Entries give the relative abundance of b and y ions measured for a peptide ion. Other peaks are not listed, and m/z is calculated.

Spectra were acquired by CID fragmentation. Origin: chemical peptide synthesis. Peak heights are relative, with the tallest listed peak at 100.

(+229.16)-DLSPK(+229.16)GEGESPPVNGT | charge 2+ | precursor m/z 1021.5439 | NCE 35
(1751.958; 1) "b(13)"
(1697.891; 13) "y(15)"
(1584.807; 7) "y(14)"
(1555.837; 1) "b(11)"
(1497.775; 18) "y(13)"
(1458.784; 72) "b(10)"
(1400.722; 1) "y(12)"
(1371.752; 40) "b(9)"
(1242.709; 6) "b(8)"
(1185.688; 28) "b(7)"
(1056.645; 6) "b(6)"
(1043.464; 2) "y(11)"
(999.624; 20) "b(5)"
(962.015; 49) "b(15)++"
(933.504; 100) "b(14)++"
(876.483; 86) "b(13)++"
(857.400; 3) "y(9)"
(826.948; 23) "b(12)++"
(778.422; 18) "b(11)++"
(729.896; 34) "b(10)++"
(686.380; 29) "b(9)++"
(671.336; 9) "y(7)"
(621.858; 5) "b(8)++"
(584.304; 73) "y(6)"
(545.313; 18) "b(3)"
(487.251; 5) "y(5)"
(458.281; 7) "b(2)"
(345.197; 15) "b(1)"

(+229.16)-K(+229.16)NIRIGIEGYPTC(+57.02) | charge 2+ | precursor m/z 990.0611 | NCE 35
(1602.973; 27) "b(10)"
(1439.910; 5) "b(9)"
(1392.694; 11) "y(12)"
(1382.888; 11) "b(8)"
(1278.651; 7) "y(11)"
(1253.846; 6) "b(7)"
(1165.567; 9) "y(10)"
(1140.762; 3) "b(6)"
(1083.740; 4) "b(5)"
(1009.466; 1) "y(9)"
(970.656; 8) "b(4)"
(901.040; 100) "b(12)++"
(896.382; 3) "y(8)"
(850.517; 24) "b(11)++"
(839.360; 5) "y(7)"
(814.555; 8) "b(3)"
(801.990; 70) "b(10)++"
(726.276; 2) "y(6)"
(720.459; 30) "b(9)++"
(701.471; 13) "b(2)"
(696.851; 2) "y(12)++"
(691.948; 68) "b(8)++"
(627.427; 11) "b(7)++"
(597.234; 1) "y(5)"
(587.428; 14) "b(1)"
(570.885; 7) "b(6)++"
(540.212; 3) "y(4)"
(377.149; 15) "y(3)"

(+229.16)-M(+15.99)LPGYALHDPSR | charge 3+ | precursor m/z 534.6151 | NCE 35
(991.548; 18) "b(7)"
(878.464; 21) "b(6)"
(807.427; 14) "b(5)"
(795.411; 7) "y(7)"
(724.374; 18) "y(6)"
(714.363; 7) "b(11)++"
(644.364; 18) "b(4)"
(622.321; 100) "b(9)++"
(613.320; 11) "y(11)++"
(611.290; 54) "y(5)"
(564.807; 14) "b(8)++"
(556.778; 4) "y(10)++"
(490.290; 21) "b(2)"
(474.231; 21) "y(4)"
(398.209; 7) "y(7)++"
(377.206; 4) "b(1)"
(362.690; 11) "y(6)++"
(359.204; 89) "y(3)"
(306.148; 25) "y(5)++"
(175.119; 7) "y(1)"

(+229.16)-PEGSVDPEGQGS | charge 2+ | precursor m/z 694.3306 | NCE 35
(1225.590; 3) "b(10)"
(1097.531; 7) "b(9)"
(1040.510; 27) "b(8)"
(932.396; 4) "y(10)"
(911.467; 3) "b(7)"
(875.374; 1) "y(9)"
(814.414; 100) "b(6)"
(788.342; 2) "y(8)"
(699.387; 19) "b(5)"
(600.319; 10) "b(4)"
(574.247; 45) "y(6)"
(513.287; 3) "b(3)"
(477.194; 2) "y(5)"
(456.266; 10) "b(2)"
(348.151; 5) "y(4)"
(291.130; 2) "y(3)"

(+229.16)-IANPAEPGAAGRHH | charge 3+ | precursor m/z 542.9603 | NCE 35
(931.449; 5) "y(9)"
(825.467; 54) "b(6)"
(802.407; 34) "y(8)"
(736.402; 45) "b(13)++"
(705.354; 6) "y(7)"
(696.424; 12) "b(5)"
(667.873; 3) "b(12)++"
(648.332; 4) "y(6)"
(577.295; 7) "y(5)"
(528.334; 35) "b(3)"
(506.258; 8) "y(4)"
(466.228; 5) "y(9)++"
(449.237; 1) "y(3)"
(414.291; 1) "b(2)"
(401.707; 100) "y(8)++"
(353.181; 1) "y(7)++"
(324.670; 3) "y(6)++"
(289.151; 1) "y(5)++"
(156.077; 2) "y(1)"

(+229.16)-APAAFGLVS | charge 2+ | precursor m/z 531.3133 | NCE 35
(857.508; 75) "b(7)"
(744.424; 25) "b(6)"
(687.403; 12) "b(5)"
(540.334; 12) "b(4)"
(522.292; 100) "y(5)"
(205.118; 12) "y(2)"

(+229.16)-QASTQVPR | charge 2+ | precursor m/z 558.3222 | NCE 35
(941.525; 14) "b(7)"
(844.473; 100) "b(6)"
(758.416; 93) "y(7)"
(745.404; 82) "b(5)"
(687.378; 34) "y(6)"
(617.346; 8) "b(4)"
(600.346; 11) "y(5)"
(516.298; 26) "b(3)"
(499.299; 12) "y(4)"
(429.266; 22) "b(2)"
(371.240; 7) "y(3)"
(358.229; 45) "b(1)"
(344.193; 3) "y(6)++"
(300.677; 5) "y(5)++"
(272.172; 35) "y(2)"
(250.153; 1) "y(4)++"
(175.119; 12) "y(1)"

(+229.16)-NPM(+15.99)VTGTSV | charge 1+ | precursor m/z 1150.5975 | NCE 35
(1033.519; 67) "b(8)"
(946.487; 92) "b(7)"
(845.439; 26) "b(6)"
(807.392; 100) "y(8)"
(788.417; 52) "b(5)"
(687.370; 55) "b(4)"
(588.301; 24) "b(3)"
(563.304; 3) "y(6)"
(464.235; 3) "y(5)"
(441.266; 8) "b(2)"
(344.213; 24) "b(1)"

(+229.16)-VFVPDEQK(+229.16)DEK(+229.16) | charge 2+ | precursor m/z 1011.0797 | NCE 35
(1692.921; 18) "y(10)"
(1645.884; 6) "b(10)"
(1545.852; 13) "y(9)"
(1516.841; 34) "b(9)"
(1446.784; 100) "y(8)"
(1401.814; 3) "b(8)"
(1349.731; 4) "y(7)"
(1234.704; 38) "y(6)"
(1105.662; 8) "y(5)"
(1044.556; 3) "b(7)"
(977.603; 6) "y(4)"
(916.498; 8) "b(6)"
(846.964; 23) "y(10)++"
(823.445; 5) "b(10)++"
(787.455; 32) "b(5)"
(773.430; 9) "y(9)++"
(758.924; 22) "b(9)++"
(723.896; 19) "y(8)++"
(701.411; 2) "b(8)++"
(675.369; 1) "y(7)++"
(620.345; 5) "y(3)"
(617.856; 12) "y(6)++"
(575.375; 55) "b(3)"
(553.335; 2) "y(5)++"
(505.318; 32) "y(2)"
(476.307; 46) "b(2)"
(376.276; 7) "y(1)"
(329.239; 16) "b(1)"

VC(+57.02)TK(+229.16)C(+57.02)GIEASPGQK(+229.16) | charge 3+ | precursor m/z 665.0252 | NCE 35
(1335.660; 13) "b(10)"
(1248.628; 4) "b(9)"
(1177.591; 2) "b(8)"
(1048.548; 8) "b(7)"
(947.500; 4) "y(13)++"
(945.520; 19) "y(7)"
(878.443; 4) "b(5)"
(867.485; 9) "y(12)++"
(816.478; 21) "y(6)"
(809.400; 8) "b(13)++"
(745.441; 45) "y(5)"
(718.412; 8) "b(4)"
(716.860; 9) "b(11)++"
(658.409; 100) "y(4)"
(638.332; 38) "y(10)++"
(624.818; 36) "b(9)++"
(589.299; 25) "b(8)++"
(561.356; 23) "y(3)"
(558.317; 4) "y(9)++"
(529.806; 8) "y(8)++"
(524.778; 21) "b(7)++"
(504.334; 11) "y(2)"
(473.264; 4) "y(7)++"
(468.236; 2) "b(6)++"
(376.276; 19) "y(1)"
(373.224; 13) "y(5)++"
(329.708; 43) "y(4)++"

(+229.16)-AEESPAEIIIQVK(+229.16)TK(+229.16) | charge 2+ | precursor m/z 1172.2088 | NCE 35
(1968.142; 11) "b(14)"
(1914.168; 14) "y(13)"
(1867.094; 18) "b(13)"
(1785.125; 46) "y(12)"
(1698.093; 88) "y(11)"
(1601.040; 8) "y(10)"
(1530.003; 17) "y(9)"
(1509.836; 32) "b(12)"
(1410.768; 40) "b(11)"
(1400.960; 48) "y(8)"
(1287.876; 67) "y(7)"
(1282.709; 56) "b(10)"
(1174.792; 16) "y(6)"
(1061.708; 67) "y(5)"
(1056.541; 100) "b(8)"
(1022.109; 17) "y(14)++"
(984.575; 19) "b(14)++"
(957.587; 16) "y(13)++"
(943.457; 89) "b(7)"
(933.650; 65) "y(4)"
(893.066; 27) "y(12)++"
(849.550; 22) "y(11)++"
(834.581; 66) "y(3)"
(814.414; 18) "b(6)"
(801.024; 4) "y(10)++"
(765.505; 2) "y(9)++"
(743.377; 3) "b(5)"
(700.984; 4) "y(8)++"
(646.325; 55) "b(4)"
(644.442; 3) "y(7)++"
(559.292; 44) "b(3)"
(477.323; 16) "y(2)"
(430.250; 18) "b(2)"
(376.276; 14) "y(1)"

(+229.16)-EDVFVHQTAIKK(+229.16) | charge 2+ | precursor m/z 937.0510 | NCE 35
(1514.889; 24) "y(11)"
(1497.826; 43) "b(11)"
(1399.862; 28) "y(10)"
(1369.731; 4) "b(10)"
(1300.794; 91) "y(9)"
(1256.647; 13) "b(9)"
(1185.610; 5) "b(8)"
(1153.725; 3) "y(8)"
(1084.562; 5) "b(7)"
(1054.657; 35) "y(7)"
(956.504; 8) "b(6)"
(917.598; 9) "y(6)"
(819.445; 20) "b(5)"
(789.540; 27) "y(5)"
(757.948; 47) "y(11)++"
(749.417; 59) "b(11)++"
(720.377; 4) "b(4)"
(700.435; 36) "y(10)++"
(688.492; 10) "y(4)"
(685.369; 15) "b(10)++"
(650.901; 50) "y(9)++"
(628.827; 7) "b(9)++"
(617.455; 3) "y(3)"
(593.309; 2) "b(8)++"
(577.366; 3) "y(8)++"
(573.308; 28) "b(3)"
(542.785; 3) "b(7)++"
(504.371; 4) "y(2)"
(478.756; 9) "b(6)++"
(474.240; 33) "b(2)"
(459.303; 2) "y(6)++"
(376.276; 100) "y(1)"
(359.213; 16) "b(1)"

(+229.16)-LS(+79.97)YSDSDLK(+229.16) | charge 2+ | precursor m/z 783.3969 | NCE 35
(1223.539; 3) "y(8)"
(1190.518; 6) "b(8)"
(1077.434; 34) "b(7)"
(1056.541; 44) "y(7)"
(962.407; 3) "b(6)"
(893.478; 22) "y(6)"
(875.375; 28) "b(5)"
(806.446; 9) "y(5)"
(760.348; 5) "b(4)"
(691.419; 68) "y(4)"
(673.316; 11) "b(3)"
(604.387; 7) "y(3)"
(528.774; 2) "y(7)++"
(510.253; 8) "b(2)"
(489.360; 100) "y(2)"
(447.243; 3) "y(6)++"
(403.727; 2) "y(5)++"
(376.276; 23) "y(1)"
(343.254; 14) "b(1)"